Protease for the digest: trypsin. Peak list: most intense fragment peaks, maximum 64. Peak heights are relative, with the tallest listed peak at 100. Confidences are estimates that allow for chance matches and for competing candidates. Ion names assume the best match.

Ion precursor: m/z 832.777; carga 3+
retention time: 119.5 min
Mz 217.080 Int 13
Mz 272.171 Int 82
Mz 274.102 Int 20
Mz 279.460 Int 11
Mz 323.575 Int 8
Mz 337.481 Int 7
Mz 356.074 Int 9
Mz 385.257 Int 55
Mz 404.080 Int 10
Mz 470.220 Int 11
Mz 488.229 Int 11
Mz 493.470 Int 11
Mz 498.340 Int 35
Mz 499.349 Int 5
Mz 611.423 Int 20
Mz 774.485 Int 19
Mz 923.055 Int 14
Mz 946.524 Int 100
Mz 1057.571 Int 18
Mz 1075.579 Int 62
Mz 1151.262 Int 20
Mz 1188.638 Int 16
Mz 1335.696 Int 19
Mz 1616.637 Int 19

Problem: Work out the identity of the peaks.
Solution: {"946.524": "y8", "272.171": "y2", "1075.579": "y9", "385.257": "y3", "498.340": "y4", "274.102": "b3", "611.423": "y5", "774.485": "y6", "1057.571": "y9-18", "217.080": "b2", "488.229": "b5", "470.220": "b5-18"}

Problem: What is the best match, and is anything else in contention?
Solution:
  TDGLTPSQLTFFLEN[+0.9840]GYLIIPR	strong

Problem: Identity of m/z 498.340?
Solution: The annotation at m/z 498.340 is y4, which stands for the last 4 residues (IIPR), charge 1+.